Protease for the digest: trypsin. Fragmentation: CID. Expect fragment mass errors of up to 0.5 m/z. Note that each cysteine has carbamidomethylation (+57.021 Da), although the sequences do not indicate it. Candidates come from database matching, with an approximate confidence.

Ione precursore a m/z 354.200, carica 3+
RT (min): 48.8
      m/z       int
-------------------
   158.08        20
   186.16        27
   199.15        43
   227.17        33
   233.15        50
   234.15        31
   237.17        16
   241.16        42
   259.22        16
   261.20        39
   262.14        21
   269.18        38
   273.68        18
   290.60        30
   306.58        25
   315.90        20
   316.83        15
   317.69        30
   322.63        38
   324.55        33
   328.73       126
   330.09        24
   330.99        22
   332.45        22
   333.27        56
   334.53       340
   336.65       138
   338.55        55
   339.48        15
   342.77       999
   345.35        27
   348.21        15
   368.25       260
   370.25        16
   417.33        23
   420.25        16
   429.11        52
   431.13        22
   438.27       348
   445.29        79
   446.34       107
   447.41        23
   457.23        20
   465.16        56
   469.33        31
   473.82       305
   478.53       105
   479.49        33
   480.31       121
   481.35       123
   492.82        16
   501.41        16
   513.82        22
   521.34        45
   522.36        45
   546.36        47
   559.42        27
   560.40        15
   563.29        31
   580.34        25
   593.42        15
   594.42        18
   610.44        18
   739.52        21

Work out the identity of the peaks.
186.16 -> b2, 241.16 -> y4²⁺, 269.18 -> y2, 368.25 -> y3, 438.27 -> y7²⁺, 473.82 -> y8²⁺, 481.35 -> y4, 580.34 -> b5, 739.52 -> y6

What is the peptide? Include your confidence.
NAK(+8)EELVHI
P(correct): 99%